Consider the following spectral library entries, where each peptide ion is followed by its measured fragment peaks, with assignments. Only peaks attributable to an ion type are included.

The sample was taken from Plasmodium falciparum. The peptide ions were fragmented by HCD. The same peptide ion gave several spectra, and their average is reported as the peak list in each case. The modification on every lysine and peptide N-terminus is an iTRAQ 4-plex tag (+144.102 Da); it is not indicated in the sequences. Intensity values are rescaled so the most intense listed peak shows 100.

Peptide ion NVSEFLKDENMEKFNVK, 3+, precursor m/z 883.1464
291.22,100 y1;145.11,70 intact tag;259.15,49 b1;1145.61,38 y15 2+
877.15,33 precursor-H2O 3+;390.28,30 y2;907.50,25 y11 2+;358.22,24 b2
1037.58,23 y13 2+;1195.14,23 y16 2+;713.89,23 y9 2+;574.30,21 b4
721.37,21 b5;504.33,20 y3;732.88,19 b10 2+;462.30,19 y5 2+
964.03,18 y12 2+;1129.58,17 b15 2+;651.39,16 y4;611.34,15 b8 2+
Confidence: high, 99%

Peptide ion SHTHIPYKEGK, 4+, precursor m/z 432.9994
505.30,100 y6 2+;110.07,58 immonium H;456.77,46 y5 2+;291.22,22 y1
348.24,20 y2;452.24,19 b3-H2O;304.16,16 b4 2+;375.24,16 y4 2+
136.08,14 immonium Y;477.28,12 y3;369.20,10 b2;145.11,9 intact tag
579.31,8 a4;607.31,7 b4;295.15,7 b4-H2O 2+;749.48,7 y4
459.27,7 y3-H2O;232.14,7 b1;470.25,5 b3;561.84,5 y7 2+
337.20,5 y6 3+;351.19,5 b2-H2O;912.54,4 y5;589.30,4 b4-H2O
402.25,4 KE internal
Confidence: high, 99%

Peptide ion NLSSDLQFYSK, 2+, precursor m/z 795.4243
291.22,100 y1;378.25,99 y2;661.33,90 b5;259.15,89 b1
541.31,70 y3;145.11,65 intact tag;688.38,63 y4;136.08,39 immonium Y
929.52,34 y6;902.47,30 b7;372.24,28 b2;1218.61,24 y9
774.41,24 b6;816.44,21 y5;441.26,19 b3-H2O;459.27,19 b3
1131.58,17 y8;231.16,16 a1;799.41,15 y5-NH3;344.24,14 a2
444.21,14 SDLQ internal;1331.70,12 y10;1044.55,11 y7;1049.54,11 b8
242.15,10 LQ internal;786.42,9 precursor-H2O 2+;528.29,9 b4-H2O;101.07,9 immonium Q
643.32,9 b5-H2O;201.12,8 LS internal;290.10,8 SSD internal;546.30,8 b4
431.27,7 a3;798.43,7 y5-H2O;403.18,7 LSSD internal;360.24,7 y2-H2O
644.30,6 b5-NH3;229.12,6 DL internal;357.18,5 DLQ internal;874.48,5 a7
523.30,5 y3-H2O
Confidence: high, 99%

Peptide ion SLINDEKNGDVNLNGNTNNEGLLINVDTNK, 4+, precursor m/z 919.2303
834.45,100 y6;621.33,77 y4;291.22,77 y1;506.31,76 y3
947.53,63 y7;794.91,62 b12 2+ isotope;688.36,57 b10 2+ isotope;794.41,45 b12 2+
687.86,41 b10 2+;405.26,36 y2;720.40,34 y5;687.38,30 b5
1060.62,30 y8;737.89,28 b11 2+ isotope;851.46,26 b13 2+ isotope;345.23,25 b2
145.11,25 intact tag;737.39,23 b11 2+;228.13,23 IN internal;850.96,22 b13 2+
458.31,21 b3;817.42,20 y6-NH3;244.09,19 NE internal;816.42,16 b6
199.18,16 LI-CO internal;229.09,15 NN internal;232.14,14 b1;301.11,14 NEG internal
186.12,14 VN-CO internal;603.32,13 y4-H2O;216.10,12 NT internal;214.12,12 VN internal
226.08,11 NE-H2O internal;785.90,10 b12-NH3 2+;572.35,10 b4;227.17,9 LI internal
899.47,9 b14-NH3 2+;544.81,9 b7 2+;283.10,8 NEG-H2O internal;341.22,8 LIN internal
1230.72,8 y10;604.31,7 y4-NH3;430.32,7 a3
Confidence: high, 99%